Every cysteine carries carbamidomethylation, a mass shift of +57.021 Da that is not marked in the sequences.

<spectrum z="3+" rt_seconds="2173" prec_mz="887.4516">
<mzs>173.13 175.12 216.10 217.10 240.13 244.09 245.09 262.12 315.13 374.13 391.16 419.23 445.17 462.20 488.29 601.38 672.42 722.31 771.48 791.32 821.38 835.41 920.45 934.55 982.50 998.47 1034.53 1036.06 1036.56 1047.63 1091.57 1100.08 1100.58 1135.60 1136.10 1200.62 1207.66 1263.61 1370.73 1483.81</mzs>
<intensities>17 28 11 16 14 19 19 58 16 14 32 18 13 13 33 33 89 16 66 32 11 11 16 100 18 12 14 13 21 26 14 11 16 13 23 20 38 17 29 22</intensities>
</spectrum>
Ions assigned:
175.12,y1
216.10,int NE-CO
244.09,int NE
245.09,b2-NH3
262.12,b2
315.13,int NEA
374.13,b3-NH3
391.16,b3
445.17,b4-NH3
462.20,b4
488.29,y4
601.38,y5
672.42,y6
771.48,y7
934.55,y8
1036.06,y17²⁺
1036.56,y17²⁺ iso1
1047.63,y9
1091.57,y18-NH3²⁺
1100.08,y18²⁺
1100.58,y18²⁺ iso1
1135.60,y19²⁺
1136.10,y19²⁺ iso1
1207.66,y10
1370.73,y11
1483.81,y12
Likeliest peptide: FNEAQDESKKLYCIYVAIGQKR
Match confidence: 0.99
Chemical formula: C118H186N32O36S | Theoretical neutral mass: 2659.3428 Da | Mass error: -3.7 ppm | Cleavages seen: 14 of 21 | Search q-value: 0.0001 | Precursor neutral mass: 2659.333 Da

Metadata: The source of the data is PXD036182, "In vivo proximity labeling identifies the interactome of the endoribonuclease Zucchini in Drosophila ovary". Organism of origin: Drosophila melanogaster. TurboID proximity labeling in Drosophila ovaries was used to map the proximal proteome of the piRNA biogenesis endoribonuclease Zucchini (Zuc). Biotinylated peptides from ovaries expressing Zuc-TurboID were compared with a control TurboID construct, here a nuclear export signal (NES) TurboID. Conditions of this sample: material: ovary; genotype: transgenic Zucchini-TurboID; treatment: bait: Zucchini-TurboID; extract: streptavidin-enriched biotinylated peptides. Proteolytic enzyme: trypsin. Instrument = Orbitrap Eclipse; fragmentation = HCD.